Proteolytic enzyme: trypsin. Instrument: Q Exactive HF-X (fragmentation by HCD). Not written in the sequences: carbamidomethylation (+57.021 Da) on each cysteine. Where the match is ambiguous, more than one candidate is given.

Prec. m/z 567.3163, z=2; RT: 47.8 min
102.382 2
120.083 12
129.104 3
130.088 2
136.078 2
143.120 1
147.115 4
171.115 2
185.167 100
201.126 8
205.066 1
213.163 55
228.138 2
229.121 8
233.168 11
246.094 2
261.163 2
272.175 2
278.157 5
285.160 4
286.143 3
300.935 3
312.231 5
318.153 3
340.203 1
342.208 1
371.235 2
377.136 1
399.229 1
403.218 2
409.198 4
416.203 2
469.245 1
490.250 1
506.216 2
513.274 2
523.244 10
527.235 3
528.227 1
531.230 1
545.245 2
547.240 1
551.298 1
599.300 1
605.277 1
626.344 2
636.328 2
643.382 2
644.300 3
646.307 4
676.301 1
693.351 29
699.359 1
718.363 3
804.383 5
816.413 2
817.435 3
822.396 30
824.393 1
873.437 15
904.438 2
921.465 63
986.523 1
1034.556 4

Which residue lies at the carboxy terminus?
Lysine [K].

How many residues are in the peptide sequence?
It contains 10 residues.

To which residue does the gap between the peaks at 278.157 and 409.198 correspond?
It works out to 131.041, which fits methionine (M) (residue mass 131.040).

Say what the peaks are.
147.115	y1+
278.157	y2+
409.198	y3+
523.244	y4+
636.328	y5+
693.351	y6+
822.396	y7+
921.465	y8+
1034.556	y9+
213.163	b2+
312.231	b3+
129.104	y1-H2O+
130.088	y1-NH3+
506.216	y4-NH3+
804.383	y7-H2O+
904.438	y8-NH3+
185.167	a2+
143.120	int GI-CO
171.115	int GI
201.126	int VE-CO
228.138	int IN
229.121	int VE
246.094	int NM
285.160	int GIN
286.143	int VEG
342.208	int IVE
377.136	int NMM
399.229	int IVEG
416.203	int GINM

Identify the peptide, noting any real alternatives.
VIVEGINMMK - 99%
Apparently also in the isolation window: FLGGIQDMPR, 2+, precursor 567.30. Ions: b2+ 261.163, y2+ 272.175, y3+ 403.218, y5+ 646.307, y7+ 816.413, y8+ 873.437, y9+ 986.523